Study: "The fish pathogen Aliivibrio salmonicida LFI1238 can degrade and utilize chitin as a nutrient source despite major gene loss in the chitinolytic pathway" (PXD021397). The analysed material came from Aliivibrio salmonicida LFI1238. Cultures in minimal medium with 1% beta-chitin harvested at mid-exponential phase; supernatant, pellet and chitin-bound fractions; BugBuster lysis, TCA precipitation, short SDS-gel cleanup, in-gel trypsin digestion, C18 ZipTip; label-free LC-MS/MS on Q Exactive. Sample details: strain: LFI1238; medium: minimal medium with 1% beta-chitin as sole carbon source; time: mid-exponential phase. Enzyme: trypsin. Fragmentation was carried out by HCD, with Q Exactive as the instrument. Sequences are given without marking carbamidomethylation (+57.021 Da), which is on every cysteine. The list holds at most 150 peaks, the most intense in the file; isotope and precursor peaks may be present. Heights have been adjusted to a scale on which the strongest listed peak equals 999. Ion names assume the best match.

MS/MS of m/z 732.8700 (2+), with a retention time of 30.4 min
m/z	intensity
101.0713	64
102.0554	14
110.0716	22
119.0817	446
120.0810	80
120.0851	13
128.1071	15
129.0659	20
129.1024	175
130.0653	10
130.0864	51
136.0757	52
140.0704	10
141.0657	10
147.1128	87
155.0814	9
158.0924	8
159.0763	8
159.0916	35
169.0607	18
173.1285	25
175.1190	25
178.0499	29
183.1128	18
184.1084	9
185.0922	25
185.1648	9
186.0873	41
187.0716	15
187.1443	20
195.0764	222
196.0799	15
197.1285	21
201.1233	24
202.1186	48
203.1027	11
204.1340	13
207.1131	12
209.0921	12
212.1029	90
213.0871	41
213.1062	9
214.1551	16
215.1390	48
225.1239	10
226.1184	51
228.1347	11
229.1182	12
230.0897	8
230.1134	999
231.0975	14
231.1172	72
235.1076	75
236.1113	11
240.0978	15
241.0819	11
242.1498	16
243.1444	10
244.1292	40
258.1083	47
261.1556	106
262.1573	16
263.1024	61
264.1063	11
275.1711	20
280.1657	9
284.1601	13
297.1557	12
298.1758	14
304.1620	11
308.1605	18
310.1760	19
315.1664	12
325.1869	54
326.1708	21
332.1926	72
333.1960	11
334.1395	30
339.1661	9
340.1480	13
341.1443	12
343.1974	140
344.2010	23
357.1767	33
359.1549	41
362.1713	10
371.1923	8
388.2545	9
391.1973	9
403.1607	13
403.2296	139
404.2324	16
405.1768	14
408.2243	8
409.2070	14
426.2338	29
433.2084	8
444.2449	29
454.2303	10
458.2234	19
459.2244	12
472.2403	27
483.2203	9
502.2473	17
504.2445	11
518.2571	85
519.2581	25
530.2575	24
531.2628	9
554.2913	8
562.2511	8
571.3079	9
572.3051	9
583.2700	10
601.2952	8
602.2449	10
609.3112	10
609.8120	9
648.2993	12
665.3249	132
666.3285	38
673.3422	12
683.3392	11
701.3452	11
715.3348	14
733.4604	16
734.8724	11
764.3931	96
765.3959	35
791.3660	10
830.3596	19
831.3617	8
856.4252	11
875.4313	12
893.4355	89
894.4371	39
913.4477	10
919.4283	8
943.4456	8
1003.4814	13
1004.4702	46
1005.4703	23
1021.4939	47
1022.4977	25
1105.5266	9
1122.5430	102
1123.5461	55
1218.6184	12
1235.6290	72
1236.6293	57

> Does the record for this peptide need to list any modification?
None to report.

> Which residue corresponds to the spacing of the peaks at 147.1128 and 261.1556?
Taking the difference yields 114.0428, in agreement with asparagine (N), residue mass 114.0429.

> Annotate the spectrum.
147.1128 = y1 | 261.1556 = y2 | 332.1926 = y3 | 403.2296 = y4 | 518.2571 = y5 | 665.3249 = y6 | 764.3931 = y7 | 893.4355 = y8 | 1021.4939 = y9 | 1122.5430 = y10 | 1235.6290 = y11 | 230.1134 = b2 | 343.1974 = b3 | 444.2449 = b4 | 572.3051 = b5 | 701.3452 = b6 | 129.1024 = y1-H2O | 130.0864 = y1-NH3 | 243.1444 = y2-H2O | 244.1292 = y2-NH3 | 315.1664 = y3-NH3 | 648.2993 = y6-NH3 | 875.4313 = y8-H2O | 1003.4814 = y9-H2O | 1004.4702 = y9-NH3 | 502.2473 = y9-H2O 2+ | 609.3112 = y11-H2O 2+ | 673.3422 = y12-H2O 2+ | 212.1029 = b2-H2O | 213.0871 = b2-NH3 | 325.1869 = b3-H2O | 326.1708 = b3-NH3 | 426.2338 = b4-H2O | 554.2913 = b5-H2O | 683.3392 = b6-H2O | 202.1186 = a2 | 158.0924 = int AN-CO | 159.0763 = int DA-CO | 186.0873 = int AN | 187.0716 = int DA | 187.1443 = int LT-CO | 197.1285 = int LT-H2O | 201.1233 = int EV-CO | 214.1551 = int QL-CO | 215.1390 = int LT | 229.1182 = int EV | 235.1076 = int FD-CO | 240.0978 = int QE-H2O | 242.1498 = int QL | 258.1083 = int QE | 263.1024 = int FD | 334.1395 = int FDA | 339.1661 = int QEV-H2O | 341.1443 = int TQE-H2O | 357.1767 = int QEV | 359.1549 = int TQE | 362.1713 = int VFD | 405.1768 = int FDAA | 433.2084 = int VFDA | 458.2234 = int TQEV | 472.2403 = int LTQE | 504.2445 = int QEVF | 101.0713 = imm(Q) | 102.0554 = imm(E) | 120.0810 = imm(F) | 213.1062 = b2-H2O 13C | 231.1172 = b2 13C | 236.1113 = int FD-CO 13C | 262.1573 = y2 13C | 264.1063 = int FD 13C | 333.1960 = y3 13C | 344.2010 = b3 13C | 404.2324 = y4 13C | 459.2244 = int TQEV 13C | 519.2581 = y5 13C | 609.8120 = y11-H2O 2+ 13C | 666.3285 = y6 13C | 765.3959 = y7 13C | 894.4371 = y8 13C | 1005.4703 = y9-NH3 13C | 1022.4977 = y9 13C | 1123.5461 = y10 13C | 1236.6293 = y11 13C

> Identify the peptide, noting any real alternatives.
TQLTQEVFDAANK, high

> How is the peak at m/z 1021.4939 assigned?
The signal at m/z 1021.4939 corresponds to y9, namely the last 9 residues (QEVFDAANK), charge 1+.

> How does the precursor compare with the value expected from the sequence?
m/z calculated: 732.8701. Resulting error: -0.1 ppm.